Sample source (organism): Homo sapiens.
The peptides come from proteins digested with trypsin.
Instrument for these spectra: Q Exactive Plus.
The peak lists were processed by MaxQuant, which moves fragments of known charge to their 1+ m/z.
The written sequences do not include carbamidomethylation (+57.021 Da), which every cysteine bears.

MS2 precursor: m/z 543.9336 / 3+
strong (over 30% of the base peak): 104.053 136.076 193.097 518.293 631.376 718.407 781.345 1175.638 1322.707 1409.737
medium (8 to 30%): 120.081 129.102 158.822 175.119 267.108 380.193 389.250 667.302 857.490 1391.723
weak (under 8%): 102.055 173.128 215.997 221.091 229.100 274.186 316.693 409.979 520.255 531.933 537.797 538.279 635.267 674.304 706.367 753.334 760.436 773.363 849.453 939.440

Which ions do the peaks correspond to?
102.055 [a1]; 104.053 [immonium M]; 175.119 [y1]; 267.108 [b2]; 380.193 [b3]; 389.250 [y3]; 518.293 [y4]; 520.255 [b5-H2O]; 631.376 [y5]; 667.302 [b6]; 718.407 [y6]; 781.345 [b7]; 849.453 [y7]

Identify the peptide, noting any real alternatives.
{"EHISAENMSLETLR": "99%"}

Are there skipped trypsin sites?
No, none.

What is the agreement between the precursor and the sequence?
The computed m/z is 543.9349; the error is therefore -2.4 ppm.